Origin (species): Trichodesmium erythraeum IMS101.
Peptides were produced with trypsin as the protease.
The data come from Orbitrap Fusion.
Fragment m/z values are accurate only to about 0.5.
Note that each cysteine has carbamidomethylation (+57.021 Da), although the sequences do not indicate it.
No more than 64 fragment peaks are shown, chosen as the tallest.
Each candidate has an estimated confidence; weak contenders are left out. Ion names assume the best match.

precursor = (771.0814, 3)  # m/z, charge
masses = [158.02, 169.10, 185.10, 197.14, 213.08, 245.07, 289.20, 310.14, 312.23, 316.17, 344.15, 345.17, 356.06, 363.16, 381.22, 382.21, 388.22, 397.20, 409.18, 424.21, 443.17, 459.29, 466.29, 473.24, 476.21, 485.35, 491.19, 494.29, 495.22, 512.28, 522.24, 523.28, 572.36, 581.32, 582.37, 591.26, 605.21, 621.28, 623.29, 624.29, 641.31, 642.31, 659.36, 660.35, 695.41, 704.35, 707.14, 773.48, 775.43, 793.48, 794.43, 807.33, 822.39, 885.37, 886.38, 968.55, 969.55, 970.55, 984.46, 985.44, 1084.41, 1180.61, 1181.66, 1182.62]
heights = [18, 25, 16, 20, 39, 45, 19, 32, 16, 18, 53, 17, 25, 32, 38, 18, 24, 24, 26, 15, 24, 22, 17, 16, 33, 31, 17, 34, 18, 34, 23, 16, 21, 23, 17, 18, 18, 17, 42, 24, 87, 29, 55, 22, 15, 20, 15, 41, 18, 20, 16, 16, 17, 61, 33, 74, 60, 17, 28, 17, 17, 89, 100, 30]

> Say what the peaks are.
289.20 y3+
388.22 y4+
459.29 y5+
494.29 b5-H2O+
512.28 b5+
572.36 y6+
591.26 y12++
623.29 b6-H2O+
641.31 b6+
659.36 y7+
660.35 y7+ iso1
885.37 b8+
886.38 b8+ iso1
968.55 y10+
984.46 b9+
985.44 b9+ iso1
1180.61 y12+

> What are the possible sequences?
EPATLEPM[Oxidation]VFPDPVISIAVAAK
Posterior probability: 0.99

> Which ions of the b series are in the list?
b5, b6, b8 and b9.

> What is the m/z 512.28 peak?
The peak at m/z 512.28 is b5+: the first 5 residues (EPATL), charge 1+.

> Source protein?
Elongation factor G 2 (fusA2, Q10W80), residues 392 to 413.

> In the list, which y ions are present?
y3, y4, y5, y6, y7, y10 and y12.